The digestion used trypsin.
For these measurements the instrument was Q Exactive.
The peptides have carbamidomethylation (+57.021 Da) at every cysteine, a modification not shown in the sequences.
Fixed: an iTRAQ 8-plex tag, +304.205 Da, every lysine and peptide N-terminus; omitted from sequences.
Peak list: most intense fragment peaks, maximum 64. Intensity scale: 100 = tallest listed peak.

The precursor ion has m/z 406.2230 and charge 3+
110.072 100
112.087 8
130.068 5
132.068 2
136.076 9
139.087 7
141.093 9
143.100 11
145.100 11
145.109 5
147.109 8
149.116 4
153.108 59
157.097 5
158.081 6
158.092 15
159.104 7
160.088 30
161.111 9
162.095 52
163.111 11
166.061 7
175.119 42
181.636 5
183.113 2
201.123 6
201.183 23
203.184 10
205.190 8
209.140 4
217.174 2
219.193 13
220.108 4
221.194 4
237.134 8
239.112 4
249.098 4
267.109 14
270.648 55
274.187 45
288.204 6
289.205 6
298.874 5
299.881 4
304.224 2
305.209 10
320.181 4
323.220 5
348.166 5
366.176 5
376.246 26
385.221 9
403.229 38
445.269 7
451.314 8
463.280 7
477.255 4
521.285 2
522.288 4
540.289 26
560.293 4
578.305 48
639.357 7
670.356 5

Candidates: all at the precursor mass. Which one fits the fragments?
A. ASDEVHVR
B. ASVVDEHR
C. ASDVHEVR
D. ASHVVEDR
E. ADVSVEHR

ASDVHEVR, option C. Counting the matched b and y ions gives 7 for A, 3 for B, 10 for C, 3 for D and 4 for E.

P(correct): 99%
Peak annotations: immonium H (110.072); y4++ (270.648); b3+ (578.305); y2+ (274.187); y1+ (175.119); y3+ (403.229); b1+ (376.246); y4+ (540.289); y1-NH3+ (158.092); int HE (267.109); y3-H2O+ (385.221); int VH (237.134); immonium R-NH3 (112.087); b2-H2O+ (445.269); b2+ (463.280); y5+ (639.357); int VHE (366.176); int VHE-H2O (348.166); int VH-CO (209.140); y5++ (320.181); int HE-CO (239.112); int HE-H2O (249.098); b3-H2O+ (560.293)